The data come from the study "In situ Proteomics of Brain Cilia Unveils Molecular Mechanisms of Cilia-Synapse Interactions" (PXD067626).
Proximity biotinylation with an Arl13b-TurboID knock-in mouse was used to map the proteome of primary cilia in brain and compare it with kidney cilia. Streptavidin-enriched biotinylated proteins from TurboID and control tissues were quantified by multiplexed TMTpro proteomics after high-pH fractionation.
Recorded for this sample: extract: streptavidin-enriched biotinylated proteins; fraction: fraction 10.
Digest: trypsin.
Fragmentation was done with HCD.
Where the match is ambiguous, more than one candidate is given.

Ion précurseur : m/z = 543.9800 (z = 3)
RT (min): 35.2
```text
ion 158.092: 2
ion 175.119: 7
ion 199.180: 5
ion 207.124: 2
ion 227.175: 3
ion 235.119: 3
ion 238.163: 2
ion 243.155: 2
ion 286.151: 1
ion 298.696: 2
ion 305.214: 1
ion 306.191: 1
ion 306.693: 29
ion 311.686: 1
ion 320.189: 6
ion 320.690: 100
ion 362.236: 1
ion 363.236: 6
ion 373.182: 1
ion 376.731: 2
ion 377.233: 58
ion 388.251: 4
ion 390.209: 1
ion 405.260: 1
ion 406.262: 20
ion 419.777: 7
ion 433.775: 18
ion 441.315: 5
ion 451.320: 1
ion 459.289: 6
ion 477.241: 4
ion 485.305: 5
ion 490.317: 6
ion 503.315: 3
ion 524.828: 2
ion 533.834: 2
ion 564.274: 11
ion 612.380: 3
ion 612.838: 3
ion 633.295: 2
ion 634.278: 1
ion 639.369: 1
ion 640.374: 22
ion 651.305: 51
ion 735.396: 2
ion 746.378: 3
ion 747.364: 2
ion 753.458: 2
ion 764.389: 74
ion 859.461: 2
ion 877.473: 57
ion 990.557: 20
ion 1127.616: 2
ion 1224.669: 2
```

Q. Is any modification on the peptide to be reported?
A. Yes. The peptide carries the following: a TMTpro tag on the N-terminus.

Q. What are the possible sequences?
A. {"[TMTpro]-TPHLILSSSSQR": "high"}

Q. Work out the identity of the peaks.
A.
| m/z | ion |
|---|---|
| 320.690 | b3++ |
| 764.389 | y7 |
| 377.233 | b4++ |
| 877.473 | y8 |
| 651.305 | y6 |
| 640.374 | b3 |
| 990.557 | y9 |
| 406.262 | b1 |
| 433.775 | b5++ |
| 564.274 | y5 |
| 175.119 | y1 |
| 490.317 | b6++ |
| 199.180 | int(LI-CO) |
| 485.305 | b2-H2O |
| 477.241 | y4 |
| 503.315 | b2 |
| 235.119 | int(PH) |
| 227.175 | int(LI) |
| 612.838 | y11++ |
| 746.378 | y7-H2O |
| 612.380 | a3 |
| 753.458 | b4 |
| 207.124 | int(PH-CO) |
| 859.461 | y8-H2O |
| 1127.616 | y10 |
| 633.295 | y6-H2O |
| 1224.669 | y11 |
| 524.828 | b7-H2O++ |
| 747.364 | y7-NH3 |
| 533.834 | b7++ |
| 158.092 | y1-NH3 |
| 390.209 | y3 |
| 634.278 | y6-NH3 |
| 373.182 | y3-NH3 |
| 311.686 | b3-H2O++ |
| 305.214 | cleaved tag |
| 286.151 | y2-NH3 |

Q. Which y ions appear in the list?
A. y1, y3, y4, y5, y6, y7, y8, y9, y10 and y11.

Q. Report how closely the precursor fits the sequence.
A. The calculated m/z equals 543.9796; accordingly, the error equals +0.7 ppm.

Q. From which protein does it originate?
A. Leucine-rich glioma-inactivated protein 1 (Lgi1, Q9JIA1), residues 396 to 407.

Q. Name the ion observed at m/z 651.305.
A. That peak, m/z 651.305, is y6: the last 6 residues (SSSSQR), charge 1+.